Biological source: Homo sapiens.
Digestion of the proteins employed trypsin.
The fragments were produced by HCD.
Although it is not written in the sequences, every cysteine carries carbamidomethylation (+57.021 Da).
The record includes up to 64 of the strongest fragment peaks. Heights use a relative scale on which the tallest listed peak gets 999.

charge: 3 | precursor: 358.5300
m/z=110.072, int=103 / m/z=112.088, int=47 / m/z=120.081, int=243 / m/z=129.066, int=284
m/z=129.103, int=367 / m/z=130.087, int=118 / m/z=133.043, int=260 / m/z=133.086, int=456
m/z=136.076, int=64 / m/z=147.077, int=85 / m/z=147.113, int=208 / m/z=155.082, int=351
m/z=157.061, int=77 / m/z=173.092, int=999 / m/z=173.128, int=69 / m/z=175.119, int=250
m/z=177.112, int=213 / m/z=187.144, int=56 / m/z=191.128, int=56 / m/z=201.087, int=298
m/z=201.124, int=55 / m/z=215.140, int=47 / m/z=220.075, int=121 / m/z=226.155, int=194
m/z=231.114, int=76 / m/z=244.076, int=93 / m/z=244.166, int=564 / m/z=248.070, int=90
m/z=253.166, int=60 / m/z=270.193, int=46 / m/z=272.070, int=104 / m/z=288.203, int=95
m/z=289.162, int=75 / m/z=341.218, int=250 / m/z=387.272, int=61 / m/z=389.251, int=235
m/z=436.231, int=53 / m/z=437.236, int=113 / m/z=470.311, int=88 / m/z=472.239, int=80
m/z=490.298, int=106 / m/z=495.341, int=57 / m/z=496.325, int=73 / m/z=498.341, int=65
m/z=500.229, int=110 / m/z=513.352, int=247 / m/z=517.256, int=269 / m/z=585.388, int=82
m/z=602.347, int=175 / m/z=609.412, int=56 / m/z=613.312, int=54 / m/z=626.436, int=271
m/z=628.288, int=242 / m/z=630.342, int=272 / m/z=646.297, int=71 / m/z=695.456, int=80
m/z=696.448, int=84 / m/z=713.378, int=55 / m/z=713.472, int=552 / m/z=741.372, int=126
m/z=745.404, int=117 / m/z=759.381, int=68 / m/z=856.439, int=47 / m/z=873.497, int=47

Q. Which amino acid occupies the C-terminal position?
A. Residue: lysine (K).

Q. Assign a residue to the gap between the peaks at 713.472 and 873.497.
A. With a residue mass of 160.031, cysteine (C) with carbamidomethylation matches the gap of 160.025.

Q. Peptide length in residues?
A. 9 residues.

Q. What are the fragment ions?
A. 147.113 is y1; 244.166 is y2; 513.352 is y4; 626.436 is y5; 713.472 is y6; 873.497 is y7; 201.087 is b2; 129.103 is y1-H2O; 130.087 is y1-NH3; 226.155 is y2-H2O; 495.341 is y4-H2O; 496.325 is y4-NH3; 609.412 is y5-NH3; 695.456 is y6-H2O; 696.448 is y6-NH3; 173.092 is a2; 470.311 is internal SIRL; 517.256 is internal CSIR; 112.088 is imm(R-NH3); 133.043 is imm(C(cam))

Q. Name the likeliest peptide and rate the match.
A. AECSIRLPK
ID confidence: 99%